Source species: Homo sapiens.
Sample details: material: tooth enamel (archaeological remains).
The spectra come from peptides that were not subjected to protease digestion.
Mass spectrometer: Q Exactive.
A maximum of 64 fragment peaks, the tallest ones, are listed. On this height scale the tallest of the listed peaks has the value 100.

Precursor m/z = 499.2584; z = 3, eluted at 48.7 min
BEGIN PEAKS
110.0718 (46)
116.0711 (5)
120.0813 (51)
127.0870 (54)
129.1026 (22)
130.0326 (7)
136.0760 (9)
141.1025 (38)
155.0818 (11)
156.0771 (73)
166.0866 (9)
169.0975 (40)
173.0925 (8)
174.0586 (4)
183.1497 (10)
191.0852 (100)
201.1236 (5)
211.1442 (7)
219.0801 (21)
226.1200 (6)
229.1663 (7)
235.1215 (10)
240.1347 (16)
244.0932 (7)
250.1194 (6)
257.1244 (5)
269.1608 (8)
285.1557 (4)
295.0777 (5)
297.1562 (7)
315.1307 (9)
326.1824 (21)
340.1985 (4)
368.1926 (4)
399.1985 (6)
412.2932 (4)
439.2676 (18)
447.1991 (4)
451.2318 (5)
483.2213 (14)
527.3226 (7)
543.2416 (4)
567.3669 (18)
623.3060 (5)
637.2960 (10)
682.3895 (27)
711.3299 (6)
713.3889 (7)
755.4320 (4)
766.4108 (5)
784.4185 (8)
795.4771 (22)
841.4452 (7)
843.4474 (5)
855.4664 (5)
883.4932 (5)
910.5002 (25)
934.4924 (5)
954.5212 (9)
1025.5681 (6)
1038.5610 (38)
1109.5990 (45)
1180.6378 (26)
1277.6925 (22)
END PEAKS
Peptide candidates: {"M[+15.9949]APAAGADLDKIGLH": "99%"}
Modifications: oxidation on M1 | Molecular formula: C64H106N18O21S | Monoisotopic mass: 1494.7501 Da | Matched intensity: 67% | Backbone bonds with an ion: 12 of 14 | Protein match: Collagen alpha-1(XVII) chain (COL17A1, Q9UMD9) | Residues: 527-541 | Organism: Homo sapiens | Observed mass: 1494.753 Da
Assignments:
BEGIN PEAKS
110.0718 (46) = Imm-H
116.0711 (5) = unassigned
120.0813 (51) = unassigned
127.0870 (54) = unassigned
129.1026 (22) = unassigned
130.0326 (7) = unassigned
136.0760 (9) = unassigned
141.1025 (38) = internal AP-CO
155.0818 (11) = b2-CH4SO
156.0771 (73) = y1
166.0866 (9) = unassigned
169.0975 (40) = internal AP
173.0925 (8) = unassigned
174.0586 (4) = unassigned
183.1497 (10) = unassigned
191.0852 (100) = a2
201.1236 (5) = unassigned
211.1442 (7) = unassigned
219.0801 (21) = b2
226.1200 (6) = unassigned
229.1663 (7) = unassigned
235.1215 (10) = unassigned
240.1347 (16) = internal APA
244.0932 (7) = internal GAD
250.1194 (6) = unassigned
257.1244 (5) = unassigned
269.1608 (8) = y2
285.1557 (4) = unassigned
295.0777 (5) = unassigned
297.1562 (7) = internal PAAG
315.1307 (9) = internal AGAD
326.1824 (21) = y3
340.1985 (4) = unassigned
368.1926 (4) = internal PAAGA
399.1985 (6) = unassigned
412.2932 (4) = internal KIGL
439.2676 (18) = y4
447.1991 (4) = unassigned
451.2318 (5) = b6-CH4SO
483.2213 (14) = internal PAAGAD
527.3226 (7) = unassigned
543.2416 (4) = unassigned
567.3669 (18) = y5
623.3060 (5) = unassigned
637.2960 (10) = b8-CH4SO
682.3895 (27) = y6
711.3299 (6) = unassigned
713.3889 (7) = unassigned
755.4320 (4) = unassigned
766.4108 (5) = unassigned
784.4185 (8) = unassigned
795.4771 (22) = y7
841.4452 (7) = unassigned
843.4474 (5) = unassigned
855.4664 (5) = unassigned
883.4932 (5) = unassigned
910.5002 (25) = y8
934.4924 (5) = unassigned
954.5212 (9) = unassigned
1025.5681 (6) = unassigned
1038.5610 (38) = y10
1109.5990 (45) = y11
1180.6378 (26) = y12
1277.6925 (22) = y13
END PEAKS